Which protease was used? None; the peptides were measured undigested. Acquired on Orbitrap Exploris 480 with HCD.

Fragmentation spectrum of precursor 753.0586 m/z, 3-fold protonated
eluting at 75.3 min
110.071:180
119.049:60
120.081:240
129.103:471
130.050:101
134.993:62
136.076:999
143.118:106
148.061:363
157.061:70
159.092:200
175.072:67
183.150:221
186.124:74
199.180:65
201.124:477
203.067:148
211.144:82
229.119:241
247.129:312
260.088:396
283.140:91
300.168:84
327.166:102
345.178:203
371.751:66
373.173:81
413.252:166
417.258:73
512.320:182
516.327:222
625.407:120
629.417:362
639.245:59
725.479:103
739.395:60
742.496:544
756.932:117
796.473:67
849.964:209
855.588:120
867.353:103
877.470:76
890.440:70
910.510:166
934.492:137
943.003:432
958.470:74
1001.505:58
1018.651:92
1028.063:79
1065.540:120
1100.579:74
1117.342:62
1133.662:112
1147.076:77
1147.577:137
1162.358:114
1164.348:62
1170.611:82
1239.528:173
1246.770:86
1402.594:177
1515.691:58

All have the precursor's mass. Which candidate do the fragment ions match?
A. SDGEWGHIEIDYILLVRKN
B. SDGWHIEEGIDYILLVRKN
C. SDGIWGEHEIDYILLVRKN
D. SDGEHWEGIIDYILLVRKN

The answer is SDGIWGEHEIDYILLVRKN, option C. Series b and y, matched ions: 15 for A, 15 for B, 19 for C and 15 for D.

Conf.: 99%
Peak labels:
mz,ion
110.07,H immonium
136.08,Y immonium
159.09,W immonium
175.07,a_2
201.12,internal ID-CO
203.07,b_2
229.12,internal ID
260.09,b_3
345.18,a_4
371.75,y_6++
373.17,b_4
417.26,y_3
516.33,y_4
629.42,y_5
725.48,y_6-NH3
742.50,y_6
756.93,y_12++
849.96,y_14++
855.59,y_7
934.49,y_15-NH3++
943.00,y_15++
1018.65,y_8
1028.06,y_17++
1133.66,y_9
1239.53,b_11
1246.77,y_10
1402.59,b_12
1515.69,b_13